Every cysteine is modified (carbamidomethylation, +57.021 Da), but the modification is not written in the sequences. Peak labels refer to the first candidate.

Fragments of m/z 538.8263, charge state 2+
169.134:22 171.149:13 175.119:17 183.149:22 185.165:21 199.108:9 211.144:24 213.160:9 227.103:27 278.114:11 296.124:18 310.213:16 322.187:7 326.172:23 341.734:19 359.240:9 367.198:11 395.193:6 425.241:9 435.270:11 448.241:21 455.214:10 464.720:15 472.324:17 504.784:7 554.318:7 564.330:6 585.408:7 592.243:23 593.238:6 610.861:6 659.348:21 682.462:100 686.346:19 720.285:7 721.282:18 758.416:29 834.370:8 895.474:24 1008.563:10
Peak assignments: 175.119 is y1; 359.240 is y3; 472.324 is y4; 585.408 is y5; 682.462 is y6; 341.734 is y6²⁺; 296.124 is b3; 395.193 is b4; 278.114 is b3-H2O; 367.198 is a4; 310.213 is int. VPL
Candidate peptides:
#1 (pyro)-QSPVPLLIAR - secure
PTMs: cyclisation to pyroglutamate on the N-terminus | Theoretical neutral mass: 1075.6390 Da | Error: -0.9 ppm | Backbone bonds with an ion: 6 of 9 | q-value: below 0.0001 | Precursor neutral mass: 1075.638 Da | Residues whose order the peaks leave open: Q1-P3, I8-A9

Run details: Sample: Moorella thermoacetica ATCC 39073. Experimental condition: strain: ATCC 39073. The digestion used trypsin. Instrument used: Orbitrap Fusion Lumos. Fragmentation used: HCD.